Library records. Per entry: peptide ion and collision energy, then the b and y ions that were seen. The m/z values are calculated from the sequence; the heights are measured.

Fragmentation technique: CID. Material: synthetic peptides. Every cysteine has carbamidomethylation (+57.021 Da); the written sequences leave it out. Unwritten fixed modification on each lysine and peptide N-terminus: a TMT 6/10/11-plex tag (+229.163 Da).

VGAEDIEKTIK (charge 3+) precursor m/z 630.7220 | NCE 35
(329.239 8%) [b1]
(376.276 17%) [y1]
(386.260 4%) [b2]
(457.297 4%) [b3]
(474.336 29%) [y4++]
(489.360 7%) [y2]
(586.340 13%) [b4]
(590.407 12%) [y3]
(595.400 100%) [y6++]
(652.913 9%) [y7++]
(701.367 70%) [b5]
(717.434 5%) [y8++]
(752.953 4%) [y9++]
(757.945 9%) [b10++]
(781.464 33%) [y10++]
(814.451 5%) [b6]
(943.493 11%) [b7]
(947.665 2%) [y4]

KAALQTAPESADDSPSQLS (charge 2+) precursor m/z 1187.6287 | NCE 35
(531.277 11%) [y5]
(587.428 11%) [b1]
(618.309 8%) [y6]
(658.465 10%) [b2]
(684.916 4%) [b9++]
(728.432 4%) [b10++]
(729.502 14%) [b3]
(733.336 1%) [y7]
(763.951 3%) [b11++]
(821.464 20%) [b12++]
(842.586 17%) [b4]
(848.363 2%) [y8]
(878.978 44%) [b13++]
(919.400 2%) [y9]
(922.494 29%) [b14++]
(970.645 29%) [b5]
(1006.432 6%) [y10]
(1014.536 15%) [b16++]
(1071.693 30%) [b6]
(1078.565 64%) [b17++]
(1135.475 78%) [y11]
(1142.730 100%) [b7]
(1232.528 34%) [y12]
(1239.782 1%) [b8]
(1303.565 7%) [y13]
(1368.825 19%) [b9]
(1404.613 3%) [y14]
(1455.857 8%) [b10]
(1526.894 11%) [b11]
(1532.671 2%) [y15]
(1641.921 13%) [b12]
(1645.755 3%) [y16]
(1716.792 4%) [y17]
(1756.948 20%) [b13]
(1843.980 18%) [b14]

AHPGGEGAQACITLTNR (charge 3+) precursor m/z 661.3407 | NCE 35
(289.162 4%) [y2]
(296.674 3%) [b4++]
(301.207 8%) [b1]
(325.185 3%) [b5++]
(390.210 32%) [y3]
(418.217 30%) [b7++]
(438.266 59%) [b2]
(439.232 24%) [y7++]
(453.735 41%) [b8++]
(503.294 25%) [y4]
(517.764 100%) [b9++]
(553.283 72%) [b10++]
(574.298 8%) [y10++]
(592.340 4%) [b4]
(604.341 68%) [y5]
(633.298 18%) [b11++]
(649.362 5%) [b5]
(689.840 26%) [b12++]
(695.841 1%) [y13++]
(717.425 27%) [y6]
(740.364 12%) [b13++]
(772.878 74%) [y15++]
(778.405 6%) [b6]
(796.906 11%) [b14++]
(835.426 5%) [b7]
(847.430 7%) [b15++]
(877.456 49%) [y7]
(904.452 21%) [b16++]
(906.463 17%) [b8]
(948.493 45%) [y8]
(1034.522 4%) [b9]
(1076.552 15%) [y9]
(1105.559 5%) [b10]
(1147.589 3%) [y10]
(1204.610 5%) [y11]

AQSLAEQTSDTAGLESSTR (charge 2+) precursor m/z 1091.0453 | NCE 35
(363.199 1%) [y3]
(429.266 14%) [b2]
(450.231 15%) [y4]
(516.298 19%) [b3]
(562.265 1%) [y11++]
(579.273 7%) [y5]
(612.789 1%) [y12++]
(629.382 23%) [b4]
(692.357 3%) [y6]
(700.419 26%) [b5]
(749.379 15%) [y7]
(820.416 11%) [y8]
(829.462 38%) [b6]
(876.916 4%) [y17++]
(921.464 100%) [y9]
(940.945 2%) [y18++]
(957.520 23%) [b7]
(1036.491 8%) [y10]
(1058.568 17%) [b8]
(1123.523 16%) [y11]
(1145.600 4%) [b9]
(1224.570 22%) [y12]
(1260.627 71%) [b10]
(1352.629 18%) [y13]
(1361.675 8%) [b11]
(1432.712 11%) [b12]
(1481.671 19%) [y14]
(1489.733 6%) [b13]
(1552.708 34%) [y15]
(1602.817 7%) [b14]
(1665.793 10%) [y16]
(1731.860 12%) [b15]
(1752.825 12%) [y17]
(1818.892 1%) [b16]
(1880.883 5%) [y18]

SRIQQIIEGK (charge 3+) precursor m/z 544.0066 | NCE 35
(217.152 1%) [y2++]
(237.155 9%) [b2++]
(293.697 3%) [b3++]
(317.202 2%) [b1]
(338.216 2%) [y4++]
(357.727 15%) [b4++]
(376.276 14%) [y1]
(421.756 48%) [b5++]
(433.297 96%) [y2]
(473.303 2%) [b2]
(478.298 86%) [b6++]
(522.816 2%) [y7++]
(562.340 100%) [y3]
(586.387 5%) [b3]
(599.361 89%) [b8++]
(627.872 10%) [b9++]
(657.409 4%) [y9++]
(675.424 75%) [y4]
(714.446 5%) [b4]
(788.508 17%) [y5]
(842.505 10%) [b5]
(916.567 4%) [y6]
(955.589 11%) [b6]
(1044.625 2%) [y7]
(1068.673 5%) [b7]
(1157.709 1%) [y8]
(1197.715 5%) [b8]
(1254.737 1%) [b9]

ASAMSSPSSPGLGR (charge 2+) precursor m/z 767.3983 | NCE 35
(301.207 40%) [b1]
(345.224 11%) [y3]
(388.239 43%) [b2]
(402.246 3%) [y4]
(429.227 6%) [y9++]
(459.276 77%) [b3]
(499.299 71%) [y5]
(573.782 3%) [y12++]
(586.331 20%) [y6]
(590.317 86%) [b4]
(617.298 9%) [y13++]
(673.363 11%) [y7]
(677.349 91%) [b5]
(770.416 6%) [y8]
(857.448 63%) [y9]
(861.434 6%) [b7]
(944.480 100%) [y10]
(948.466 29%) [b8]
(1035.498 83%) [b9]
(1075.520 63%) [y11]
(1146.557 49%) [y12]
(1189.572 17%) [b11]
(1233.589 83%) [y13]
(1302.656 11%) [b12]
(1359.678 23%) [b13]

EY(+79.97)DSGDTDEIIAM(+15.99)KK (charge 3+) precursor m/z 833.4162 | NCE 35
(359.213 14%) [b1]
(367.270 4%) [y2++]
(376.276 71%) [y1]
(440.788 5%) [y3++]
(476.307 16%) [y4++]
(532.849 21%) [y5++]
(589.391 18%) [y6++]
(602.242 13%) [b2]
(653.912 32%) [y7++]
(711.426 15%) [y8++]
(717.269 100%) [b3]
(733.534 23%) [y2]
(761.949 86%) [y9++]
(804.301 44%) [b4]
(819.463 25%) [y10++]
(847.974 12%) [y11++]
(861.323 12%) [b5]
(880.569 10%) [y3]
(891.490 91%) [y12++]
(949.003 12%) [y13++]
(951.606 24%) [y4]
(976.350 65%) [b6]
(1061.986 23%) [b14++]
(1064.690 18%) [y5]
(1070.518 9%) [y14++]
(1077.397 8%) [b7]
(1177.774 9%) [y6]
(1192.424 41%) [b8]
(1306.817 3%) [y7]
(1321.467 34%) [b9]
(1421.844 4%) [y8]
(1434.551 11%) [b10]
(1547.635 4%) [b11]
(1618.672 3%) [b12]
(1637.918 1%) [y10]
(1694.940 2%) [y11]

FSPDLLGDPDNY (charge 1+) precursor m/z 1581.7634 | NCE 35
(464.271 2%) [b2]
(676.350 21%) [b4]
(789.434 7%) [b5]
(902.518 11%) [b6]
(959.540 5%) [b7]
(1074.567 100%) [b8]
(1118.500 3%) [y10]
(1205.532 2%) [y11]
(1286.647 20%) [b10]
(1400.690 5%) [b11]

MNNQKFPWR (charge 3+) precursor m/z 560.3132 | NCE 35
(175.119 15%) [y1]
(229.629 3%) [y3++]
(303.163 2%) [y4++]
(361.198 13%) [y2]
(458.251 24%) [y3]
(475.254 11%) [b2]
(481.792 9%) [y5++]
(537.810 80%) [b5++]
(545.822 17%) [y6++]
(589.297 22%) [b3]
(602.843 23%) [y7++]
(605.319 15%) [y4]
(611.344 100%) [b6++]
(659.871 46%) [b7++]
(717.355 14%) [b4]
(752.910 73%) [b8++]
(962.577 5%) [y5]
(1074.613 1%) [b5]
(1221.681 1%) [b6]

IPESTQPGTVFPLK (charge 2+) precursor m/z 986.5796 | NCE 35
(343.254 24%) [b1]
(376.276 29%) [y1]
(489.360 10%) [y2]
(544.339 2%) [y8++]
(569.350 11%) [b3]
(586.413 62%) [y3]
(656.382 5%) [b4]
(733.481 44%) [y4]
(757.429 12%) [b5]
(815.456 27%) [y13++]
(832.549 12%) [y5]
(885.488 54%) [b6]
(933.597 5%) [y6]
(990.619 3%) [y7]
(1039.562 3%) [b8]
(1087.671 100%) [y8]
(1140.610 7%) [b9]
(1215.730 4%) [y9]
(1239.678 17%) [b10]
(1316.778 6%) [y10]
(1386.747 27%) [b11]
(1403.810 8%) [y11]
(1532.852 1%) [y12]
(1596.883 7%) [b13]
(1629.905 55%) [y13]

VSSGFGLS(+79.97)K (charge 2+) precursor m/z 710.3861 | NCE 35
(329.239 31%) [b1]
(376.276 100%) [y1]
(416.271 17%) [b2]
(430.728 4%) [y5++]
(459.238 3%) [y6++]
(503.303 15%) [b3]
(543.274 21%) [y2]
(546.270 3%) [y8++]
(560.324 32%) [b4]
(656.358 12%) [y3]
(764.414 22%) [b6]
(860.448 19%) [y5]
(877.498 41%) [b7]
(917.469 13%) [y6]
(1004.502 10%) [y7]
(1044.496 10%) [b8]
(1091.534 23%) [y8]